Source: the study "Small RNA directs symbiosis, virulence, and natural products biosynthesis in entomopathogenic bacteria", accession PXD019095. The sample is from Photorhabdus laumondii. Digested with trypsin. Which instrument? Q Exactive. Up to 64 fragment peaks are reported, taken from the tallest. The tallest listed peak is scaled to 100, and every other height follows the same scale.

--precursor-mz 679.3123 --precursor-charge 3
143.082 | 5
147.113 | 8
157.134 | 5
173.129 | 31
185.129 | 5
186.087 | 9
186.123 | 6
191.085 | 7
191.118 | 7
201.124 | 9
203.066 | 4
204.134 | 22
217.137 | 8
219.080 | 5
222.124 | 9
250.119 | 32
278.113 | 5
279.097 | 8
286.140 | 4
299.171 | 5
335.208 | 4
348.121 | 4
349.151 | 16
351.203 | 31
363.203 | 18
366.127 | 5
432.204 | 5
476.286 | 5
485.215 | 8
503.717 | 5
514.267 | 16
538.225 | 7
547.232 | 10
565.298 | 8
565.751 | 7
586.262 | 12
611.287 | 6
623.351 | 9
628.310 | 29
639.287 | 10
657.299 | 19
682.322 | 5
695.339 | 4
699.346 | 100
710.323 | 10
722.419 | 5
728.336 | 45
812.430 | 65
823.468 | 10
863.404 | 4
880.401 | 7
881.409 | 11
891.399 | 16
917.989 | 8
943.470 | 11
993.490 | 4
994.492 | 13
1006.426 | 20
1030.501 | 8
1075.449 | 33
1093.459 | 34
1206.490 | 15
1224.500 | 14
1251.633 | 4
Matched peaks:
y1 +K: 147.11
y2 +G: 204.13
y3 +F: 351.20
y4 +Y: 514.27
y5 +N: 628.31
y6 +A: 699.35
y7 +I: 812.43
y8 +M: 943.47
y9 +S: 1030.50
b4: 485.22
b5 +T: 586.26
b6 +A: 657.30
b7 +A: 728.34
b8 +Y: 891.40
b9 +D: 1006.43
b9++: 503.72
b10 +S: 1093.46
b10++: 547.23
b11 +M: 1224.50
y2-H2O: 186.12
y5-NH3: 611.29
y6-NH3: 682.32
b6-H2O: 639.29
b7-H2O: 710.32
b10-H2O: 1075.45
b10-H2O++: 538.23
b11-H2O: 1206.49
a2: 191.12
a8: 863.40
AA internal: 143.08
IA-CO internal: 157.13
IA internal: 185.13
AN internal: 186.09
SM-CO internal: 191.09
DS internal: 203.07
SM internal: 219.08
NY-CO internal: 250.12
NY internal: 278.11
YD internal: 279.10
IAN internal: 299.17
YDS-H2O internal: 348.12
ANY internal: 349.15
YDS internal: 366.13
Interpretation: AFEHTAAYDSMIANYFGK, 99%
Elemental formula: C93H130N22O28S
Monoisotopic mass: 2034.9146 Da
Error: +0.2 ppm
Intensity explained: 79%
Bond coverage: 14 of 17
Source protein: Bifunctional purine biosynthesis protein PurH (purH, Q7N954)
Protein positions: 179-196
Taxon: Photorhabdus laumondii
Order taken from the database: A1-H4